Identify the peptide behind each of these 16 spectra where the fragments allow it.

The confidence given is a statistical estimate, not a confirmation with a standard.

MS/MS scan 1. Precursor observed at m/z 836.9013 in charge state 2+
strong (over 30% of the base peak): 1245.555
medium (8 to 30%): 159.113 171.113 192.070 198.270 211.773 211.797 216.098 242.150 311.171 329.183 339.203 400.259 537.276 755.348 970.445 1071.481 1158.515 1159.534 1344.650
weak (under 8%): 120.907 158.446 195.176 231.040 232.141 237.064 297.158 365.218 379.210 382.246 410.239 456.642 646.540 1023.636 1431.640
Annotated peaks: y2 (232.141), y3 (379.210), y5 (537.276), y7 (755.348), y9 (970.445), y10 (1071.481), y11 (1158.515), y12 (1245.555), y14 (1431.640), b2 (171.113), b3 (242.150), b4 (329.183), b4-H2O (311.171), b5-H2O (410.239), internal SQ (216.098)
Likeliest peptide: LGASVSSTSQSMSAFGR
Certainty: very high

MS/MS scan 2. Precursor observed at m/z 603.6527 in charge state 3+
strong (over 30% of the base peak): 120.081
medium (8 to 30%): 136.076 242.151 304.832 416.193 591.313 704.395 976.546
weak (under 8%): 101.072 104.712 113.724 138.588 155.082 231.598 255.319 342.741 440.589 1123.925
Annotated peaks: y5 (591.313), y6 (704.395), b2 (242.151), b3 (416.193), internal PG (155.082), immonium Q (101.072), immonium F (120.081)
Likeliest peptide: IQC[+71.0371]LFPGFQLLEAMK
Certainty: high

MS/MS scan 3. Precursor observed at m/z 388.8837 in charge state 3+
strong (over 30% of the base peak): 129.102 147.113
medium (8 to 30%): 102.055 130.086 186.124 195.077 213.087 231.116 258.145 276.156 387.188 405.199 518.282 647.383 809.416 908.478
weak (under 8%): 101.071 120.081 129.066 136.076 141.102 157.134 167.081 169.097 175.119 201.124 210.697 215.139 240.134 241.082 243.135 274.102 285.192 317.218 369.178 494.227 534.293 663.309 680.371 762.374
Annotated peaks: y1 (147.113), y5 (680.371), y6 (809.416), y7 (908.478), b2 (129.066), y1-H2O (129.102), y1-NH3 (130.086), b3-NH3 (240.134), b3-H2O++ (120.081), a2 (101.071), internal GKV (285.192), immonium E (102.055), immonium Y (136.076)
Likeliest peptide: AGKVEYRVDK
Certainty: very high

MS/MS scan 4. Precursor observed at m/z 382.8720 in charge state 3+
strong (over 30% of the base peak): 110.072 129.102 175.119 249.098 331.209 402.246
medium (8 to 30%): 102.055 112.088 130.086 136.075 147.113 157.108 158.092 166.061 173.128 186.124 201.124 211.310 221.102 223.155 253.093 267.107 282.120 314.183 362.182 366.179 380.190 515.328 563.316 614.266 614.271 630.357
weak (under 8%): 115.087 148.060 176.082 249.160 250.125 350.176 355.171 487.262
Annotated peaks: y1 (175.119), y3 (331.209), y4 (402.246), y5 (515.328), y6 (630.357), b2 (267.107), b3 (380.190), y1-H2O (157.108), y1-NH3 (158.092), y3-NH3 (314.183), b2-H2O (249.098), b3-H2O (362.182), b4-H2O++ (250.125), b5-H2O (614.266), a1 (102.055), internal HD (253.093), internal IHD (366.179), immonium H (110.072), immonium R-NH3 (112.088)
Likeliest peptide: EHIHDIAGVR
Certainty: very high

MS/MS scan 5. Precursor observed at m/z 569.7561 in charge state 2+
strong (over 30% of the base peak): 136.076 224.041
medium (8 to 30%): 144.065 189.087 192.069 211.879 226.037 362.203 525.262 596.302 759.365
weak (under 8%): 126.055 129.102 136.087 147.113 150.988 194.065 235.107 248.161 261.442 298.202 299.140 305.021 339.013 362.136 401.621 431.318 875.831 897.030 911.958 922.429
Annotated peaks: y1 (147.113), y2 (248.161), y3 (362.203), y4 (525.262), y5 (596.302), y6 (759.365), y7 (922.429), y1-H2O (129.102), b3-H2O (362.136), a2 (189.087), internal YA (235.107), immonium Y (136.076)
Likeliest peptide: DTYYAYNTK
Certainty: very high

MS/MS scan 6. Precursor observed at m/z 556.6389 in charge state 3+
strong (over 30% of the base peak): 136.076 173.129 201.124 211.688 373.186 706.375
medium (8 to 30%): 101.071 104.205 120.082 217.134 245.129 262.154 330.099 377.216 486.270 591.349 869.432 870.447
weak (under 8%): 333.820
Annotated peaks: y3 (377.216), y5 (591.349), y6 (706.375), y7 (869.432), b2 (201.124), a2 (173.129), internal PF-CO (217.134), internal PF (245.129), internal PFQ (373.186), internal LPFQ (486.270), immonium Q (101.071), immonium F (120.082), immonium Y (136.076)
Likeliest peptide: SLLPFQIYDTLTTR
Certainty: high

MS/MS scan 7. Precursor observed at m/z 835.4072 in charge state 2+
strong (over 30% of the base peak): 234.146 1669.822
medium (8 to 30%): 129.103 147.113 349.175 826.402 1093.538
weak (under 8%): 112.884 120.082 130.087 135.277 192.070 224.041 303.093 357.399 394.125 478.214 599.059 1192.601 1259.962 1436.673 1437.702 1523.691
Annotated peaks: y1 (147.113), y2 (234.146), y3 (349.175), y4 (478.214), b9 (1093.538), b10 (1192.601), b12 (1436.673), b13 (1523.691), y1-H2O (129.103), y1-NH3 (130.087), parent-H2O++ (826.402), parent (1669.822), immonium F (120.082)
Likeliest peptide: EGFIRDVEFVEDSK
Certainty: high

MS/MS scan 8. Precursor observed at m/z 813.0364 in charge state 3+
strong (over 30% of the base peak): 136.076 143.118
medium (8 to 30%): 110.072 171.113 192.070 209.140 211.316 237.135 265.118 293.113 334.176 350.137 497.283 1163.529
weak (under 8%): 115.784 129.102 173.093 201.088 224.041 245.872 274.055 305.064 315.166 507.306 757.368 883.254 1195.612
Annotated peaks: y4 (507.306), y10 (1163.529), b2 (171.113), b3 (334.176), y1-H2O (129.102), a2 (143.118), internal EA-CO (173.093), internal EA (201.088), internal YE-CO (265.118), internal YE (293.113), internal YEG (350.137), immonium H (110.072), immonium Y (136.076)
Likeliest peptide: AVYEGIYEPDHPEADEDGFRK
Certainty: low

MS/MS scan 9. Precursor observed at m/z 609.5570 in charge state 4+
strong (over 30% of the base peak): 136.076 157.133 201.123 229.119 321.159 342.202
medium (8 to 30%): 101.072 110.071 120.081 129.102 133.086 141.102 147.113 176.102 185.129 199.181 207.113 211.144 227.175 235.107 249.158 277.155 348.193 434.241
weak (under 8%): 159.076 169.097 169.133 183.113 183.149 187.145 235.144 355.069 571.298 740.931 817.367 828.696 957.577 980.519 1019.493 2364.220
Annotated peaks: y1 (147.113), y2 (321.159), y3 (434.241), y4 (571.298), y8 (1019.493), y14++ (817.367), b2 (229.119), b3 (342.202), y1-H2O (129.102), a2 (201.123), internal AI-CO (157.133), internal AI (185.129), internal IL-CO (199.181), internal YA-CO (207.113), internal IL (227.175), internal YA (235.107), internal LY-CO (249.158), internal LY (277.155), internal LYA (348.193), immonium H (110.071), immonium F (120.081), immonium Y (136.076)
Likeliest peptide: IDILYAIYAEGGHAETFHLC[+71.0371]K
Certainty: high

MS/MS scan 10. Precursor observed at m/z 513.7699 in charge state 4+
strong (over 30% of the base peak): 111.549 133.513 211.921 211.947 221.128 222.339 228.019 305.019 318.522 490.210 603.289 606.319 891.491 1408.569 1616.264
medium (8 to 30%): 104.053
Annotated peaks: y5 (606.319), y8 (891.491), b4 (490.210), b5 (603.289), immonium M (104.053)
Likeliest peptide: GRM[Oxidation]EILNSMLATLSESRK
Certainty: low

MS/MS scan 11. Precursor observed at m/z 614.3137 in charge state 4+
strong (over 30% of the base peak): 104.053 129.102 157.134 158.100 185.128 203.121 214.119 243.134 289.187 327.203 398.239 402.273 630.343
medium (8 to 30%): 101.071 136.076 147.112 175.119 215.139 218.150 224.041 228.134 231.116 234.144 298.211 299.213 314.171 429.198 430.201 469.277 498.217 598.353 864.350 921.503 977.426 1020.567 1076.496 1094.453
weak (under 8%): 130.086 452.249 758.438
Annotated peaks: y1 (147.112), y2 (234.144), y6 (630.343), y7 (758.438), y8 (921.503), y9 (1020.567), b2 (231.116), b9 (1094.453), y1-H2O (129.102), y1-NH3 (130.086), y8-H2O++ (452.249), a2 (203.121), internal VQV (327.203), immonium Q (101.071), immonium M (104.053), immonium Y (136.076)
Likeliest peptide: MVYREENGDIVQVYKPIGESK
Certainty: high

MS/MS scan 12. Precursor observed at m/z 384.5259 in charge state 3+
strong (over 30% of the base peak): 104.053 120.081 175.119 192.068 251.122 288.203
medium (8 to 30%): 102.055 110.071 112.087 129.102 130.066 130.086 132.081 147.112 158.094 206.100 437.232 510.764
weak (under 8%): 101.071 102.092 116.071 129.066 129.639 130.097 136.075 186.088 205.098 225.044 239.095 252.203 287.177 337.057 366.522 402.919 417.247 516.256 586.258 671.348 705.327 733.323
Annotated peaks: y1 (175.119), y2 (288.203), y3 (417.247), y4++ (287.177), y7++ (437.232), y8++ (510.764), y1-NH3 (158.094), y5-NH3 (671.348), a2 (251.122), internal GQ (186.088), internal FG (205.098), immonium Q (101.071), immonium E (102.055), immonium M (104.053), immonium R-NH3 (112.087), immonium F (120.081)
Likeliest peptide: MFGQDREIR
Certainty: very high

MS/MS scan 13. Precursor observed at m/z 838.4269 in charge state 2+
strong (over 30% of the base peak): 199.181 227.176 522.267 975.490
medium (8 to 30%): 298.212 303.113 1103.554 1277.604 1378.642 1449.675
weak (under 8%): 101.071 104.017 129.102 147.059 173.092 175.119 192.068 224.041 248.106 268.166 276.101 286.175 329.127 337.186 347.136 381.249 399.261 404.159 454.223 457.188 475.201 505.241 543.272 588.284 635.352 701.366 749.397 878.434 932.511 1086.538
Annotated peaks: y1 (175.119), y4 (522.267), y5 (635.352), y6 (749.397), y7 (878.434), y8 (975.490), y9 (1103.554), y10 (1277.604), y11 (1378.642), y12 (1449.675), b2 (227.176), b3 (298.212), b4 (399.261), b6 (701.366), y4-NH3 (505.241), y9-H2O++ (543.272), b4-H2O (381.249), a2 (199.181), internal AT (173.092), internal TC[+71.0371]-CO (248.106), internal IAT-H2O (268.166), internal TC[+71.0371] (276.101), internal IAT (286.175), internal C[+71.0371]Q (303.113), internal ATC[+71.0371]-H2O (329.127), internal ATC[+71.0371] (347.136), internal TC[+71.0371]Q (404.159), internal ATC[+71.0371]Q (475.201), immonium Q (101.071)
Likeliest peptide: IIATC[+71.0371]QPENIPSYR
Certainty: high

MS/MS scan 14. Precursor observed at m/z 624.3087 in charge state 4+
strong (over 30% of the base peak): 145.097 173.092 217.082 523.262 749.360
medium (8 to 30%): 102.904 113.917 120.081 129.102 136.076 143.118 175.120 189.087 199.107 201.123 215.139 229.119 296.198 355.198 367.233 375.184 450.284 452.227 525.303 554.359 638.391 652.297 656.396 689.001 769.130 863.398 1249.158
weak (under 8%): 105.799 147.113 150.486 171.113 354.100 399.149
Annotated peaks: y1 (175.120), y3 (452.227), y4 (523.262), y5 (652.297), y6 (749.360), y6++ (375.184), y7 (863.398), b2 (173.092), b7 (656.396), b4-H2O (355.198), b7-H2O (638.391), a2 (145.097), internal LG-CO (143.118), internal LG (171.113), internal SE-CO (189.087), internal IS (201.123), internal SE (217.082), internal LD (229.119), immonium Y (136.076)
Likeliest peptide: TAISLLGLLDSEADTMNPEANYR
Certainty: high

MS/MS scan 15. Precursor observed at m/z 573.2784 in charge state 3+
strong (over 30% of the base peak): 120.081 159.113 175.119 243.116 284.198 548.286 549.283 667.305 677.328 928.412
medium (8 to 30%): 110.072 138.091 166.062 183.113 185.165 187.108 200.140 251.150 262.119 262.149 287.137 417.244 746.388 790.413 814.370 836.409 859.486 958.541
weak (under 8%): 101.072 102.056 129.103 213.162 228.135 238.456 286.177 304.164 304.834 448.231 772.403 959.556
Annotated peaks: y1 (175.119), y2 (304.164), y3 (417.244), y4 (548.286), y5 (677.328), y6 (790.413), b2 (251.150), b6 (667.305), b7 (814.370), b8 (928.412), y2-NH3 (287.137), y6-H2O (772.403), internal SV-CO (159.113), internal SV (187.108), internal NI-CO (200.140), internal NI (228.135), internal FN (262.119), immonium E (102.056), immonium H (110.072), immonium F (120.081)
Likeliest peptide: IHDSVDFNIEMIER
Certainty: very high

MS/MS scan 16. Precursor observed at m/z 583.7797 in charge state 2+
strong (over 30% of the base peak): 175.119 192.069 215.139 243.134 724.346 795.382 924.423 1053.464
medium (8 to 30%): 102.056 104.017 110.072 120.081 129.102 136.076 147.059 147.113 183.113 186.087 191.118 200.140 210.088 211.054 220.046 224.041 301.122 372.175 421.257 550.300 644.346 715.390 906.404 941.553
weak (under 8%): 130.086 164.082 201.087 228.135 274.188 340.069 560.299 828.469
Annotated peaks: y1 (175.119), y2 (274.188), y3 (421.257), y4 (550.300), y5 (724.346), y6 (795.382), y7 (924.423), y8 (1053.464), b2 (243.134), b3 (372.175), y7-H2O (906.404), a2 (215.139), internal EA (201.087), immonium E (102.056), immonium F (120.081)
Likeliest peptide: IEEAC[+71.0371]EFVR
Certainty: high

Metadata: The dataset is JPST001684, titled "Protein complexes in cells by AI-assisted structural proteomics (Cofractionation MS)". The sample originates from Bacillus subtilis subsp. subtilis str. 168. Enzyme: trypsin. Instrument for these spectra: Q Exactive.